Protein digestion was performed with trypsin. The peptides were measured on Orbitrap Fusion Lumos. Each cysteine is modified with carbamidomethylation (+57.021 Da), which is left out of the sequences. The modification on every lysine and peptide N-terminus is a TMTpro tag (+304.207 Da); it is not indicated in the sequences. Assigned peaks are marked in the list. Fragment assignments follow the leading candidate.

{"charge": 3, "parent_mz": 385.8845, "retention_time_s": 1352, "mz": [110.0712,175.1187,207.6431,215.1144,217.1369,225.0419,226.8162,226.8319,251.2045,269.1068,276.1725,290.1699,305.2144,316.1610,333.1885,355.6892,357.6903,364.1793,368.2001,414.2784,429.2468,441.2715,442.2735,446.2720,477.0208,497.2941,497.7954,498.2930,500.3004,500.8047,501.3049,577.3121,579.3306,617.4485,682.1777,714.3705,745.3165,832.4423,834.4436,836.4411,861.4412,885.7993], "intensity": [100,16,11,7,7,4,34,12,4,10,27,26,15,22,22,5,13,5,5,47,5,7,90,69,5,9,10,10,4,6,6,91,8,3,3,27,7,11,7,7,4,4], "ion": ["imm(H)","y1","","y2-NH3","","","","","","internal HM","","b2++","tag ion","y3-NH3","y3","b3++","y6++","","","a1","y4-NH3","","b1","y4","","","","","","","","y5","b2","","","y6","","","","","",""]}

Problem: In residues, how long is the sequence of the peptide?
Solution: 7 residues long.

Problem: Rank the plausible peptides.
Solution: HHMITGR
Reliability: 99%

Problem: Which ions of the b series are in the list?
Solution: b1, b2 and b3.

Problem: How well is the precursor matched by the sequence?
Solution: m/z (calc) = 385.8841; error = +1.2 ppm.

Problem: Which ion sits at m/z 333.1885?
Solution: That's y3 at m/z 333.1885, in other words the last 3 residues (TGR), charge 1+.

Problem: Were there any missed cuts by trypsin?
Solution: None were missed.